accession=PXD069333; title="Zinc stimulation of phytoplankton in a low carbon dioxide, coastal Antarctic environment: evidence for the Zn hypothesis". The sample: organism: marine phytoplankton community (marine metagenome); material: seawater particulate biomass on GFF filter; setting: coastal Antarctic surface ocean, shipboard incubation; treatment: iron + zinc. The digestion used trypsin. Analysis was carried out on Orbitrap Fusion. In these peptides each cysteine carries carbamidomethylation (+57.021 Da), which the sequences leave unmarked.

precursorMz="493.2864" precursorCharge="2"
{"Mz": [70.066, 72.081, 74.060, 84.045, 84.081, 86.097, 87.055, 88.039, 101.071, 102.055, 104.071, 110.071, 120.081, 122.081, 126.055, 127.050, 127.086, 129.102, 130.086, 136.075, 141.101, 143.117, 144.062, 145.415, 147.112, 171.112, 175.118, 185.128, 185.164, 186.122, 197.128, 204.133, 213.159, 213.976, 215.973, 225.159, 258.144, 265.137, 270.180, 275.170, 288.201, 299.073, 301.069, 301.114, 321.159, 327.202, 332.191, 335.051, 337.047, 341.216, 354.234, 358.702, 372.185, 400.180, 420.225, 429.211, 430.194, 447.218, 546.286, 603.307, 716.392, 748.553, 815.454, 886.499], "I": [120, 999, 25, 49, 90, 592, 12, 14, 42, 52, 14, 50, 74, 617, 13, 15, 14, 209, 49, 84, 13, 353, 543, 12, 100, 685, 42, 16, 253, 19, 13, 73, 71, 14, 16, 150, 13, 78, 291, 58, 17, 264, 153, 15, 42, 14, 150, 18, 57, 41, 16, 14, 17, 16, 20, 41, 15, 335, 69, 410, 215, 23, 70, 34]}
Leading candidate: VGLIGVN[Deamidated]GAGK
Certainty: tentative
Alternatives: VGLLGVN[Deamidated]GAGK (tentative)
Mass alone cannot separate the I and L versions.
Fragment assignments for the leading candidate: 72.081: Imm-V, 171.112: int. GL, 86.097: Imm-L/I, 603.307: y7, 143.117: int. GL-CO, 447.218: y5, 270.180: b3, 716.392: y8, 129.102: a2, 332.191: y4, 147.112: y1, 84.081: Imm-K-NH3, 265.137: y6-NH3++, 204.133: y2, 546.286: y6, 275.170: y3, 130.086: y1-NH3, 341.216: int. GLIG, 886.499: y10, 186.122: y2-H2O, 430.194: y5-NH3, 301.114: int. N[Deamidated]GAG, 358.702: y8++, 258.144: y3-NH3